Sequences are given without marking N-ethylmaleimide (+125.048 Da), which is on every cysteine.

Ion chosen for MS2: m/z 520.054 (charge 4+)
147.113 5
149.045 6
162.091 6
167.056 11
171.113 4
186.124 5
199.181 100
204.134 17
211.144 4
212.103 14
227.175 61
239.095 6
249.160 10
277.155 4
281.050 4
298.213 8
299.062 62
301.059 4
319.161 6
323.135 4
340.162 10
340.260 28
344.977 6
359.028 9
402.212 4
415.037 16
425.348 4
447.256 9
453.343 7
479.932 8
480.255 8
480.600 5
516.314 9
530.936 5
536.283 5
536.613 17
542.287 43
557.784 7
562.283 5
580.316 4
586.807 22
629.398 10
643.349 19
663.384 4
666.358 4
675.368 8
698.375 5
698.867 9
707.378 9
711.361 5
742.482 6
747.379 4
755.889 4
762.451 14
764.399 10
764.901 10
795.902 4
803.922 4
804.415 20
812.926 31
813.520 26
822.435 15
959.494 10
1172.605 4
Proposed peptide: LILLPNQINVHFIDKDGK, probability 0.99
Mods: none
Formula: C96H157N25O26
Bond coverage: 15 of 17
Source protein: Serine/threonine-protein kinase polo (polo, P52304)
Position in protein: 423-440
Neutral mass: 2076.187 Da
Ions assigned:
147.113 5 y1
149.045 6 ?
162.091 6 ?
167.056 11 ?
171.113 4 ?
186.124 5 y2-H2O
199.181 100 a2
204.134 17 y2
211.144 4 LP internal
212.103 14 PN internal
227.175 61 b2
239.095 6 ?
249.160 10 ?
277.155 4 ?
281.050 4 ?
298.213 8 ?
299.062 62 ?
301.059 4 ?
319.161 6 y3
323.135 4 ?
340.162 10 PNQ internal
340.260 28 b3
344.977 6 ?
359.028 9 ?
402.212 4 ?
415.037 16 ?
425.348 4 a4
447.256 9 y4
453.343 7 b4
479.932 8 ?
480.255 8 y8++
480.600 5 ?
516.314 9 ?
530.936 5 ?
536.283 5 ?
536.613 17 ?
542.287 43 y14+++
557.784 7 ?
562.283 5 y5
580.316 4 ?
586.807 22 y10++
629.398 10 ?
643.349 19 y11++
663.384 4 ?
666.358 4 PNQINV internal
675.368 8 y6
698.375 5 y12-H2O++
698.867 9 y12-NH3++
707.378 9 y12++
711.361 5 ?
742.482 6 ?
747.379 4 ?
755.889 4 y13-NH3++
762.451 14 ?
764.399 10 y13++
764.901 10 y13++ iso1
795.902 4 ?
803.922 4 y14-H2O++
804.415 20 ?
812.926 31 y14++
813.520 26 ?
822.435 15 y7
959.494 10 y8
1172.605 4 y10

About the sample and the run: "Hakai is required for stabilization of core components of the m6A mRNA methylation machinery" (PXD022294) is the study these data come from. Sample origin: Drosophila melanogaster. Proteolytic enzyme: trypsin. Acquisition details: instrument Q Exactive Plus, fragmentation HCD.